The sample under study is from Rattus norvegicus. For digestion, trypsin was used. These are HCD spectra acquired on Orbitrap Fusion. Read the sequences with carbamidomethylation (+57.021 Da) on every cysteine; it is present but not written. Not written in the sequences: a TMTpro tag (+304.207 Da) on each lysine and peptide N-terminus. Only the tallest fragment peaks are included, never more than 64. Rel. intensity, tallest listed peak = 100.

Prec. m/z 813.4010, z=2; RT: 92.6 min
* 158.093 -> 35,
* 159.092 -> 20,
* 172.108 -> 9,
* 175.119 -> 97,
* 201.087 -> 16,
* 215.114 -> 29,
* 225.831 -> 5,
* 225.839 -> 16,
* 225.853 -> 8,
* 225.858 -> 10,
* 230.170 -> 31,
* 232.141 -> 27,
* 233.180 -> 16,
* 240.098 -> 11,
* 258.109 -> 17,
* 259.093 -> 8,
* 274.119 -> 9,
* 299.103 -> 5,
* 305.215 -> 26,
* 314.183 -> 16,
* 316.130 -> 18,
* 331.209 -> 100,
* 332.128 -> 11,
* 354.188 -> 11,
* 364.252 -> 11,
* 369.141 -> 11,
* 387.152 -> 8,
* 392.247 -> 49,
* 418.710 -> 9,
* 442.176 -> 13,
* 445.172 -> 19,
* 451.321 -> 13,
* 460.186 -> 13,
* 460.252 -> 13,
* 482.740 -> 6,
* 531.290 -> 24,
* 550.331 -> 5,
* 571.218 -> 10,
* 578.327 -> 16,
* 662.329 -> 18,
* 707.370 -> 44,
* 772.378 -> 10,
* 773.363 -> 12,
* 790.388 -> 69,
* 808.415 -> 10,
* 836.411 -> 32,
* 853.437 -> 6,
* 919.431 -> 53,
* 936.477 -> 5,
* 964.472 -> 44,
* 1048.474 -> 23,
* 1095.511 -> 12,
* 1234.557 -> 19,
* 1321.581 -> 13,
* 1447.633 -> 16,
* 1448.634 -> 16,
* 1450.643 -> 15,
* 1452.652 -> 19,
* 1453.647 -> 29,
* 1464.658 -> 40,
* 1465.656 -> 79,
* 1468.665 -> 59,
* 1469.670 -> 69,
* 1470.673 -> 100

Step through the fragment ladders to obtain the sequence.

The precursor ion at m/z 813.4010 carries charge 2+, so its neutral mass is 1624.787 Da.

y series, read from the C-terminus, beginning at water plus a proton (19.018):
y1 175.119: +156.101 = R
y2 232.141: +57.022 = G
y3 331.209: +99.068 = V
y4 460.252: +129.043 = E
y5 531.290: +71.038 = A
y6 662.329: +131.039 = M
y7 790.388: +128.059 = Q
y8 919.431: +129.043 = E
y9 1048.474: +129.043 = E
y10 1234.557: +186.083 = W
The last y ion falls 391.24 short of MH+, which corresponds to S with the terminal +304.21

b ions: N-terminus first, starting mass one proton (1.007):
b1 392.247: +391.240 = S with the terminal +304.21
b2 578.327: +186.080 = W
b3 707.370: +129.043 = E
b4 836.411: +129.041 = E
b5 964.472: +128.061 = Q
b6 1095.511: +131.039 = M

The spectrum is assigned to SWEEQMAEVGR, calculated mass 1624.784 Da.

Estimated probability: 99%
Fragment annotation: 331.209 = y3, 175.119 = y1, 790.388 = y7, 919.431 = y8, 392.247 = b1, 707.370 = b3, 964.472 = b5, 158.093 = y1-NH3, 836.411 = b4, 215.114 = y2-NH3, 232.141 = y2, 305.215 = intact tag, 531.290 = y5, 1048.474 = y9, 159.092 = Imm-W, 1234.557 = y10, 445.172 = internal-WEE, 316.130 = internal-WE, 662.329 = y6, 258.109 = internal-EQ, 201.087 = internal-AE, 314.183 = y3-NH3, 578.327 = b2, 460.252 = y4, 460.186 = internal-EQMA, 773.363 = y7-NH3, 1095.511 = b6, 240.098 = internal-EQ-H2O, 369.141 = internal-EEQ-H2O, 364.252 = a1, 332.128 = internal-MAE, 772.378 = y7-H2O, 808.415 = a4, 259.093 = internal-EE, 387.152 = internal-EEQ, 550.331 = a2, 936.477 = a5